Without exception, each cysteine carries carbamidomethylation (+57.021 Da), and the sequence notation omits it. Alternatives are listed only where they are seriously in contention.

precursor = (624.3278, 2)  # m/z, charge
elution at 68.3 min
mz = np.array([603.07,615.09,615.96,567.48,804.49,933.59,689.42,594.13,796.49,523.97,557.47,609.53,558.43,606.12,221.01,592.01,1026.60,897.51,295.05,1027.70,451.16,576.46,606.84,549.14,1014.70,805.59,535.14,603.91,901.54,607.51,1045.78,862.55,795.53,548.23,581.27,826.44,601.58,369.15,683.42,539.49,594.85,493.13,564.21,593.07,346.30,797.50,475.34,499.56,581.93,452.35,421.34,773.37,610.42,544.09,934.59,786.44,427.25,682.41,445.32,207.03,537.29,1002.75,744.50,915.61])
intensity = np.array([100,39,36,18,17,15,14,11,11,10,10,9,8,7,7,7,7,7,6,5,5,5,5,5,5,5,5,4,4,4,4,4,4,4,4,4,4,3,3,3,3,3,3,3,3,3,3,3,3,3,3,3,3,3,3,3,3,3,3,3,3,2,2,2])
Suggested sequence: [+43.0058]-ASLEDLTEAKK (probable)
Molecular formula: C52H90N14O21
Monoisotopic mass: 1246.6405 Da
Explained intensity: 28%
Bonds covered: 8 of 10
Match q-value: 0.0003
Protein: Iron uptake system component EfeM (efeM, P39596)
Protein positions: 128-138
Species: Bacillus subtilis
Annotated peaks:
346.30 y3
475.34 y4
576.46 y5
689.42 y6
804.49 y7
933.59 y8
523.97 y9++
567.48 y10++
773.37 b7
786.44 y7-H2O
915.61 y8-H2O
615.09 parent-H2O++
805.59 y7 iso1
934.59 y8 iso1

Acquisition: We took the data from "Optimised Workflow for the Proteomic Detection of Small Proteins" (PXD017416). In terms of species, the sample is from Bacillus subtilis subsp. subtilis str. 168. Sample conditions: strain: 168 trp+; material: cells; extract: Lys-C digest; method: LTQ Orbitrap Elite, CID. Fragmentation by CID. Fragment masses are of low resolution, good to about 0.5 m/z.